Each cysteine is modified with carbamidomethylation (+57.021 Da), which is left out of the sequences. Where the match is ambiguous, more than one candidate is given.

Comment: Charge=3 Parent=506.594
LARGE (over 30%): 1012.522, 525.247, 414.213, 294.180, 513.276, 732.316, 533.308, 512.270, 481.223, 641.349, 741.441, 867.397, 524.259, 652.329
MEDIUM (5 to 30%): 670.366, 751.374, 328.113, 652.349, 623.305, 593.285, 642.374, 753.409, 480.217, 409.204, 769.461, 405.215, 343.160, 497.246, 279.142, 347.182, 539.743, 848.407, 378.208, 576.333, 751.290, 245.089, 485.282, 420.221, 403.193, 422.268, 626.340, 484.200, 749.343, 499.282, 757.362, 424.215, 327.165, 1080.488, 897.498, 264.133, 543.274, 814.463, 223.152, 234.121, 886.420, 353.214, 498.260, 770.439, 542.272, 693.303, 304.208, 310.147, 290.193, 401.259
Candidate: KQYLHVQDPDFK
Estimated probability: 0.98
Calculated monoisotopic mass: 1516.7674 Da
Explained intensity: 38%
Backbone bonds with an ion: 8 of 11
Protein: Complement C3-like (LOC115157304, A0A673WXD8)
Location: 233-244
Observed mass: 1516.760 Da
Fragment matches: 294.18 = y2; 328.11 = internal-DPD; 343.16 = internal-VQD; 403.19 = b3-NH3; 409.20 = y3; 414.21 = internal-YLH; 420.22 = b3; 480.22 = internal-HVQD; 498.26 = b8-NH3²⁺; 513.28 = internal-YLHV; 533.31 = b4; 542.27 = internal-QYLH; 652.35 = b5-H2O; 670.37 = b5; 732.32 = y6-NH3; 749.34 = y6; 848.41 = y7; 897.50 = b7; 1012.52 = b8

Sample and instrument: The enzyme used for digestion was trypsin. Acquisition was done on timsTOF Pro.